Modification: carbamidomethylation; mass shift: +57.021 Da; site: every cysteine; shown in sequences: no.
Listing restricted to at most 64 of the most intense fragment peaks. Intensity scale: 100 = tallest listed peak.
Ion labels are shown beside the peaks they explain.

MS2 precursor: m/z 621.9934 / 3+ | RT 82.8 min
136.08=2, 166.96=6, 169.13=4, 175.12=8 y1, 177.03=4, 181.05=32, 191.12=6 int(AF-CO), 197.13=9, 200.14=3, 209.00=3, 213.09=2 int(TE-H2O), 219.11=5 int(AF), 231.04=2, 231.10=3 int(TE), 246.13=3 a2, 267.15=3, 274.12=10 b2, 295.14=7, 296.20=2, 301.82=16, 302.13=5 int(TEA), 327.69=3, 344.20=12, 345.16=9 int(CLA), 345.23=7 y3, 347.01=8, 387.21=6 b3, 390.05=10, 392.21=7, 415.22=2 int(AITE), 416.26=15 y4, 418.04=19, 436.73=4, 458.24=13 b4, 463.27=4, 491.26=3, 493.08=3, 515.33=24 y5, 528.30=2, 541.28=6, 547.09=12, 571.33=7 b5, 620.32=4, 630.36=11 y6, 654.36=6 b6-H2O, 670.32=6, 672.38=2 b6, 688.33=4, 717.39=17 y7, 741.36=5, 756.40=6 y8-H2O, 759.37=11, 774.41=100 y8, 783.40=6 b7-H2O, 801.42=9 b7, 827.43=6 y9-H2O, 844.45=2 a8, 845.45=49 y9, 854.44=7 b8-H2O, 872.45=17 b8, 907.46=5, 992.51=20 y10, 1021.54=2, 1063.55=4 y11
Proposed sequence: ICLAITEAFAGSDVAGLR (prob. 0.99)
PTMs: only the fixed ones | Error: +1.3 ppm | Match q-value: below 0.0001 | Protein: Cytochrome b5 heme-binding domain-containing protein (SMACR_05553, A0A8S9A050) | Residues: 250-267 | Species: Sordaria macrospora

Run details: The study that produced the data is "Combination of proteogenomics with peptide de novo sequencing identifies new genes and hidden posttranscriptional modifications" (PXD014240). The sample was obtained from Sordaria macrospora. The enzyme used for digestion was trypsin.